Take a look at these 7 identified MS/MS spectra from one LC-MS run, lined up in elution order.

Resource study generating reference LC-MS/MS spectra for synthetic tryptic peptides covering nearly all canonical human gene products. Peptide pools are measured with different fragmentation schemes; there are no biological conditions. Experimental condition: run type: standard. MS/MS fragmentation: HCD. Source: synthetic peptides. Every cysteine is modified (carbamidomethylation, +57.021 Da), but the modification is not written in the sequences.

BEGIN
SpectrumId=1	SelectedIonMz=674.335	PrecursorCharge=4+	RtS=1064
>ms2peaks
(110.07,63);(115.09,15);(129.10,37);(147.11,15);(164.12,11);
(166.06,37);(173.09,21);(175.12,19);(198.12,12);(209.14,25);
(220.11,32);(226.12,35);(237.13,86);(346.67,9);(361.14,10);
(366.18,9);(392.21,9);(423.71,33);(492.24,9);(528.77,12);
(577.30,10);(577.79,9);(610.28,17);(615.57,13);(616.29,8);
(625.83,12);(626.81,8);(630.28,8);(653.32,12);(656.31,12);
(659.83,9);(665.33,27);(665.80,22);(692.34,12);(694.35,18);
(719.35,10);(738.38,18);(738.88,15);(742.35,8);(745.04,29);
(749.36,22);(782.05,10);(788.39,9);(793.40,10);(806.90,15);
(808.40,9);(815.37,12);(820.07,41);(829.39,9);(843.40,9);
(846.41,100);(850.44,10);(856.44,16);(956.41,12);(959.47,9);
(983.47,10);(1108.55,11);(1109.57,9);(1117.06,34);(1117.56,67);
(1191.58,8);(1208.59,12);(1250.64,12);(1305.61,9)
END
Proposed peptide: VHPQPSHQRQPPPPQHPGPYQER
Reliability: strong, 90%
Explained intensity: 54%
Observed mass: 2693.311 Da
Order not fixed by the main ion series: V1-H2, P3-Q4, P5-P12, P14-Q15, P19-E22
Assigned peaks: {"110.07": "imm H", "175.12": "y1+", "198.12": "internal PQ-CO", "209.14": "a2+", "226.12": "internal PQ", "237.13": "b2+", "346.67": "y5++", "366.18": "y6-H2O++", "423.71": "y7++", "492.24": "y8++", "653.32": "y11++", "692.34": "y5+", "745.04": "y19+++", "749.36": "y6+", "820.07": "y21+++", "829.39": "y7-NH3+", "846.41": "y7+", "856.44": "b15++", "983.47": "y8+", "1108.55": "y19-NH3++", "1117.06": "y19++", "1117.56": "y19++ isotope", "1208.59": "y10+"}

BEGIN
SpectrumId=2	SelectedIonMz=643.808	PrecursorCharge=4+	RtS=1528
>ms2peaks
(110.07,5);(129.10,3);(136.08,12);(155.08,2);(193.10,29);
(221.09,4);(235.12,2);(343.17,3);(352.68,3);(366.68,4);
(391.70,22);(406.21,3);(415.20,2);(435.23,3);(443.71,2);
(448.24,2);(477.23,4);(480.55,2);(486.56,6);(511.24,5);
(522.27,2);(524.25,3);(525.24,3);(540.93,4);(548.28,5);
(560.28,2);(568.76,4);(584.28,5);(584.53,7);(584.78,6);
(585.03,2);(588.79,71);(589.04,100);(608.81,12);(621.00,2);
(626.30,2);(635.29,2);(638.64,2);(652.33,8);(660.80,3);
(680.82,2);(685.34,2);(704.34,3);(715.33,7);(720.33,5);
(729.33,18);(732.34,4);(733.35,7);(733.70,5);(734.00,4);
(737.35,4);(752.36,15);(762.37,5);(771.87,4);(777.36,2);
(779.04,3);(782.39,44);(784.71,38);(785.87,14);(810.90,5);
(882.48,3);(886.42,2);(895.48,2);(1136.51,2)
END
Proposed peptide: GYPGSGRNYPGYSPSHIPHASQSR
Reliability: very strong, 99%
Explained intensity: 74%
Observed mass: 2571.203 Da
Order not fixed by the main ion series: G1-Y2, G6-Y9, G11-Y12, S15-H16, A20-R24
Assigned peaks: {"110.07": "imm H", "136.08": "imm Y", "155.08": "internal PG", "193.10": "a2+", "221.09": "b2+", "235.12": "internal PH", "343.17": "y6++", "391.70": "y7++", "406.21": "y11+++", "448.24": "y8++", "525.24": "b10++", "540.93": "y15+++", "548.28": "y5+", "560.28": "y10++", "588.79": "y22++++", "589.04": "y22++++ isotope", "608.81": "y11++", "635.29": "b12++", "652.33": "y12++", "685.34": "y6+", "704.34": "y19+++", "733.35": "y20+++", "752.36": "y21+++", "762.37": "y14++", "782.39": "y7+", "784.71": "y22+++", "810.90": "y15++", "895.48": "y8+"}

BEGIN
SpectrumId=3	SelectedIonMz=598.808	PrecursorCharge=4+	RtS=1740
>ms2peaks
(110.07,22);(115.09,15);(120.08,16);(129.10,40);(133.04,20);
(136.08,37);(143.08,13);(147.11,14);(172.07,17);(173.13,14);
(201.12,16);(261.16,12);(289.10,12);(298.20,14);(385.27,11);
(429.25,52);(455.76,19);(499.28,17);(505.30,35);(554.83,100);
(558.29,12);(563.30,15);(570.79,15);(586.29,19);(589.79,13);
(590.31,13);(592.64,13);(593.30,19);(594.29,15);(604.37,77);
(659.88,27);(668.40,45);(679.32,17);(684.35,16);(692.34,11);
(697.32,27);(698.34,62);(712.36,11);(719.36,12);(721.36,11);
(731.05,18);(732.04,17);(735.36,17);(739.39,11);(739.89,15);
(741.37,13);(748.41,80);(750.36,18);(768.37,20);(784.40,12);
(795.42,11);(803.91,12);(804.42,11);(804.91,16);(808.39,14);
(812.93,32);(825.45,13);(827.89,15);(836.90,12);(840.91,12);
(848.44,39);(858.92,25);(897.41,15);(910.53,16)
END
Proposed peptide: AAGPGGTGQAECQVVVATHRANLK
Reliability: strong, 90%
Explained intensity: 53%
Observed mass: 2391.203 Da
Order not fixed by the main ion series: G3-Q9, A17-L23
Assigned peaks: {"110.07": "imm H", "115.09": "a2+", "129.10": "y1-H2O+", "133.04": "imm C(cam)", "143.08": "b2+", "147.11": "y1+", "289.10": "internal CQ", "455.76": "y8++", "499.28": "y13+++", "505.30": "y9++", "554.83": "y10++", "604.37": "y11++", "659.88": "y12-NH3++", "668.40": "y12++", "679.32": "b9-H2O+", "697.32": "b9+", "739.89": "y13-NH3++", "748.41": "y13++", "750.36": "b10-H2O+", "768.37": "b10+", "804.42": "y14-NH3++", "812.93": "y14++", "848.44": "y15++", "897.41": "b11+", "910.53": "y8+"}

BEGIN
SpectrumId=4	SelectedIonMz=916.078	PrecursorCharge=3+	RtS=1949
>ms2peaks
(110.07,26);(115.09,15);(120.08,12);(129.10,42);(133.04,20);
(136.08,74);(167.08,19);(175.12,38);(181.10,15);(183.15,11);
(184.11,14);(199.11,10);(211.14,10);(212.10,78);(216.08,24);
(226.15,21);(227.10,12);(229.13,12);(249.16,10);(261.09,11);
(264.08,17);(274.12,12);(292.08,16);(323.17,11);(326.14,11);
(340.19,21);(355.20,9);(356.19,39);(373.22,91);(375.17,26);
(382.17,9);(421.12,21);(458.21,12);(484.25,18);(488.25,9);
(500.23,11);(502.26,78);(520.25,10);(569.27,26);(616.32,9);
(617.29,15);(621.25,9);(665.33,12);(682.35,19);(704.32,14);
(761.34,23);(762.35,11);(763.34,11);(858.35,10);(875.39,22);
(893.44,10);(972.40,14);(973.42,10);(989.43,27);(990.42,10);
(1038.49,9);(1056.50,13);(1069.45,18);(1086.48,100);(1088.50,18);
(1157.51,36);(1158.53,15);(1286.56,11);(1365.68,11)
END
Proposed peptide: LPNKNDPNYLCMEAPNNGSDEPTR
Reliability: very strong, 99%
Explained intensity: 76%
Observed mass: 2745.212 Da
Order not fixed by the main ion series: L1-P2, N3-D6, P7-N8, L10-M12, P22-T23
Assigned peaks: {"133.04": "imm C(cam)", "136.08": "imm Y", "175.12": "y1+", "181.10": "internal PT-H2O", "183.15": "a2+", "184.11": "internal PN-CO", "199.11": "internal PT", "211.14": "b2+", "212.10": "internal PN", "227.10": "internal EP", "261.09": "internal ME", "264.08": "internal CM-CO", "274.12": "internal LC", "292.08": "internal CM", "326.14": "internal PNN", "340.19": "internal PNK", "355.20": "y3-H2O+", "356.19": "y3-NH3+", "373.22": "y3+", "375.17": "internal PNY", "421.12": "internal CME", "484.25": "y4-H2O+", "488.25": "internal PNYL", "502.26": "y4+", "520.25": "b9-NH3++", "569.27": "internal PNKND", "617.29": "y5+", "665.33": "b6-NH3+", "682.35": "b6+", "704.32": "y6+", "761.34": "y7+", "858.35": "y8-NH3+", "875.39": "y8+", "893.44": "b8+", "972.40": "y9-NH3+", "989.43": "y9+", "1038.49": "b9-H2O+", "1056.50": "b9+", "1069.45": "y10-NH3+", "1086.48": "y10+", "1157.51": "y11+", "1286.56": "y12+"}

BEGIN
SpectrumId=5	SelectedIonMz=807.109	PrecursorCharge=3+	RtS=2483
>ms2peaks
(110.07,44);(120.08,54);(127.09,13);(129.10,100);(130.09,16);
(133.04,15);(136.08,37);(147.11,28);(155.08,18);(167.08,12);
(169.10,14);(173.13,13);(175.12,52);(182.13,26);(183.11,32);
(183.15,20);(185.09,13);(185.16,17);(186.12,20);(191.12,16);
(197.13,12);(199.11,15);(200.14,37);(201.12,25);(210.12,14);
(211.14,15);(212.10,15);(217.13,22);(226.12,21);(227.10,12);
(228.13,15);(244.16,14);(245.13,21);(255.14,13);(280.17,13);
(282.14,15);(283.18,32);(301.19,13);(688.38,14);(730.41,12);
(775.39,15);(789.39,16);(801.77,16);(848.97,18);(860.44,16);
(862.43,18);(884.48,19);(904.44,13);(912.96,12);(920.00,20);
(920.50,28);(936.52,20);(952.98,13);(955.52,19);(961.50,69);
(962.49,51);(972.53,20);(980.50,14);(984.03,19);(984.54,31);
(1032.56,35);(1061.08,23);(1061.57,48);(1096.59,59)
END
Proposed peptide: QVAGPGAAAAHLPRWPPPQLAASR
Reliability: strong, 90%
Explained intensity: 37%
Observed mass: 2418.305 Da
Order not fixed by the main ion series: Q1-V2, A10-L12, P13-W15, P16-S23
Assigned peaks: {"110.07": "imm H", "175.12": "y1+", "200.14": "a2+", "210.12": "b2-H2O+", "212.10": "internal GPG", "226.12": "internal AGP", "228.13": "b2+", "282.14": "b3-NH3+", "688.38": "y12++", "848.97": "y15++", "884.48": "y16++", "920.00": "y17++", "920.50": "y17++ isotope", "936.52": "y9+", "955.52": "y18++", "984.03": "y19++", "984.54": "y19++ isotope", "1032.56": "y20++", "1061.08": "y21++", "1061.57": "y21++ isotope", "1096.59": "y22++"}

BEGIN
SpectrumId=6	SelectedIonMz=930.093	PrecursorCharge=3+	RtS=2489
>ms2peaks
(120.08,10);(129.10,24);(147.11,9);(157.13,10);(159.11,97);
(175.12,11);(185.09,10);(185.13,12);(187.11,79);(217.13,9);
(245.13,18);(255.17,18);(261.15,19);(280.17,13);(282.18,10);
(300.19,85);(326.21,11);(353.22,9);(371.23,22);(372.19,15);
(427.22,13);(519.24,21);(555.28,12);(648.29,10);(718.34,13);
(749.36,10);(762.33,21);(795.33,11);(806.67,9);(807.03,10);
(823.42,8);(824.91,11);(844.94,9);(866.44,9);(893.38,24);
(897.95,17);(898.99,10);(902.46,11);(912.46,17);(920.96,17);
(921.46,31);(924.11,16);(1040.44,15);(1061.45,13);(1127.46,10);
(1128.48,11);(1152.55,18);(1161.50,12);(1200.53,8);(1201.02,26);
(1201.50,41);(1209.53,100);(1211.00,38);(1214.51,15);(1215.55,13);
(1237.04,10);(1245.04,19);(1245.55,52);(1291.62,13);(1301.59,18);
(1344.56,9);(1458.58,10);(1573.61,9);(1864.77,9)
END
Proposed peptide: SVIAPSLEQYKNDESSFMNEEENK
Reliability: very strong, 99%
Explained intensity: 63%
Observed mass: 2787.257 Da
Order not fixed by the main ion series: S1-V2, P5-N12, D13-E14
Assigned peaks: {"120.08": "imm F", "129.10": "y1-H2O+", "147.11": "y1+", "157.13": "internal IA-CO", "159.11": "a2+", "185.09": "internal PS", "185.13": "internal IA", "187.11": "b2+", "261.15": "y2+", "282.18": "b3-H2O+", "300.19": "b3+", "353.22": "b4-H2O+", "371.23": "b4+", "372.19": "y3-H2O+", "427.22": "internal PSLE", "519.24": "y4+", "555.28": "internal PSLEQ", "648.29": "y5+", "762.33": "y6+", "893.38": "y7+", "1040.44": "y8+", "1127.46": "y9+", "1128.48": "y9+ isotope", "1200.53": "y20-H2O++", "1201.02": "y20-NH3++", "1209.53": "y20++", "1214.51": "y10+", "1245.04": "y21++", "1245.55": "y21++ isotope", "1301.59": "y22++", "1458.58": "y12+"}

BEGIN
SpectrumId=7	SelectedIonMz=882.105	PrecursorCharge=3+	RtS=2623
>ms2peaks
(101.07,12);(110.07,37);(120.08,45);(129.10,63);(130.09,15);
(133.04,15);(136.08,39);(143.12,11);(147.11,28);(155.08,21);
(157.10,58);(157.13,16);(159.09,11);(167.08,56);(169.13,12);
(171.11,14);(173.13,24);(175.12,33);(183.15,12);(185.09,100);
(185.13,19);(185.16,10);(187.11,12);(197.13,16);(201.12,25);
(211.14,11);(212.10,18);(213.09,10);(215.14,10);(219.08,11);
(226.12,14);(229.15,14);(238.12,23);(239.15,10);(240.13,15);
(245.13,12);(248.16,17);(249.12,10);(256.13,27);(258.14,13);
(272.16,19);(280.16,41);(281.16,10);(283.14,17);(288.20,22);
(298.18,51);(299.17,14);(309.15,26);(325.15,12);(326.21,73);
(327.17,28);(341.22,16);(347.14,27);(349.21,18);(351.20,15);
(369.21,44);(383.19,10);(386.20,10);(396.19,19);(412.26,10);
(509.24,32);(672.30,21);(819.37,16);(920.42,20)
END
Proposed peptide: PSIAVSPGTAIEQKDMVTFYCTTK
Reliability: strong, 90%
Explained intensity: 68%
Observed mass: 2643.293 Da
Order not fixed by the main ion series: P1-S2, V5-V17
Assigned peaks: {"101.07": "imm Q", "120.08": "imm F", "129.10": "y1-H2O+", "130.09": "y1-NH3+", "133.04": "imm C(cam)", "136.08": "imm Y", "143.12": "internal AV-CO", "147.11": "y1+", "155.08": "internal PG", "157.10": "a2+", "157.13": "internal IA-CO", "167.08": "b2-H2O+", "171.11": "internal AV", "173.13": "internal SI-CO", "185.09": "b2+", "185.13": "internal IA", "187.11": "internal VS", "201.12": "internal SI", "238.12": "internal PGT-H2O", "240.13": "internal AVS-H2O", "248.16": "y2+", "249.12": "internal TF", "256.13": "internal PGT", "258.14": "internal AVS", "272.16": "internal SIA", "280.16": "b3-H2O+", "298.18": "b3+", "327.17": "internal PGTA", "341.22": "a4+", "349.21": "y3+", "351.20": "b4-H2O+", "369.21": "b4+", "386.20": "internal EQK", "509.24": "y4+", "672.30": "y5+", "819.37": "y6+", "920.42": "y7+"}